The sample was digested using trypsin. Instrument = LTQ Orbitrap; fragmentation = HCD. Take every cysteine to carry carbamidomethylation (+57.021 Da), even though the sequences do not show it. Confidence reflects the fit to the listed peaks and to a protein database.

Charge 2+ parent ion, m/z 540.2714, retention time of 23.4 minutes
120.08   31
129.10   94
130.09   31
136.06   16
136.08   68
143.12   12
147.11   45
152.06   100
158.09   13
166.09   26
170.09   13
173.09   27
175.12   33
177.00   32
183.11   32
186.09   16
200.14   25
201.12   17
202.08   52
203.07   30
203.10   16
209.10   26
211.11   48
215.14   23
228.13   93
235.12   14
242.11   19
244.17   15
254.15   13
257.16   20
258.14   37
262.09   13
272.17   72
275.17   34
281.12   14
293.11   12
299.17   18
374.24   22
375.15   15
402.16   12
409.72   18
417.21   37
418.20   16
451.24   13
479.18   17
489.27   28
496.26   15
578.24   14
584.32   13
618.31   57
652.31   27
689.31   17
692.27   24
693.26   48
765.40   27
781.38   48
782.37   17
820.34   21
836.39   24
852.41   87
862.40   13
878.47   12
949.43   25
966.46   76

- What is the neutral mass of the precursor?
  The m/z less the proton mass (1.00728), all multiplied by 2, is 1078.528 Da.

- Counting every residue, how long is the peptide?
  The peptide is 9 residues long.

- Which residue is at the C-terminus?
  Lysine [K].

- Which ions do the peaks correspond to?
  y1-H2O: 129.10
y1-NH3: 130.09
imm(Y): 136.08
y1: 147.11
a2: 200.14
b2-NH3: 211.11
b2: 228.13
y2-H2O: 257.16
y2-NH3: 258.14
y2: 275.17
b3: 299.17
y3: 374.24
y7-NH3 2+: 418.20
internal AYED: 479.18
y4: 489.27
y5: 618.31
y6: 781.38
y7: 852.41
y8-NH3: 949.43
y8: 966.46

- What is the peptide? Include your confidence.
  INAYEDVQK
Probability correct: 99%

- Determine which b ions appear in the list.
  b2 and b3.

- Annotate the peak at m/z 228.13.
  Identity of m/z 228.13: b2 - the first 2 residues (IN), charge 1+.